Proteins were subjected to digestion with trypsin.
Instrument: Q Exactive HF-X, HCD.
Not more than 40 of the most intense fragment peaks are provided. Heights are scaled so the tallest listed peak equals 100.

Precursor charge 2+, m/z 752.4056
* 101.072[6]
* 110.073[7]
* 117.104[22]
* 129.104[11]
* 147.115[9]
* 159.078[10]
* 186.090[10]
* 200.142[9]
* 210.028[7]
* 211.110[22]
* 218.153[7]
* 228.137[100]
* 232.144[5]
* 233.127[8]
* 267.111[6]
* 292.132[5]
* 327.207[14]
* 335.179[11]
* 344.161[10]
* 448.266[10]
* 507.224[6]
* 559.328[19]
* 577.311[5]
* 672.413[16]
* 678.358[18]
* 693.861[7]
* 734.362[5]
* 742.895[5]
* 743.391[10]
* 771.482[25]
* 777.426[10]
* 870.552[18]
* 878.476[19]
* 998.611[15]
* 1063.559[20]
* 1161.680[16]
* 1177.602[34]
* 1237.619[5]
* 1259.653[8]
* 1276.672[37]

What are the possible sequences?
VQVNGQTVTELGMK [99%]

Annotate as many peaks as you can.
101.072 (imm. Q) | 129.104 (y1-H2O) | 147.115 (y1) | 186.090 (int(GQ)) | 200.142 (a2) | 211.110 (b2-NH3) | 228.137 (b2) | 327.207 (b3) | 335.179 (y3) | 448.266 (y4) | 577.311 (y5) | 678.358 (y6) | 693.861 (y13-H2O++) | 777.426 (y7) | 878.476 (y8) | 1063.559 (y10) | 1177.602 (y11) | 1259.653 (y12-NH3) | 1276.672 (y12)
Probable co-eluting peptide: SAGQYQVVIGNAVAK (2+), giving 159.078 (b2) | 218.153 (y2) | 344.161 (b4) | 507.224 (b5) | 559.328 (y6) | 672.413 (y7) | 771.482 (y8) | 870.552 (y9) | 998.611 (y10) | 1161.680 (y11)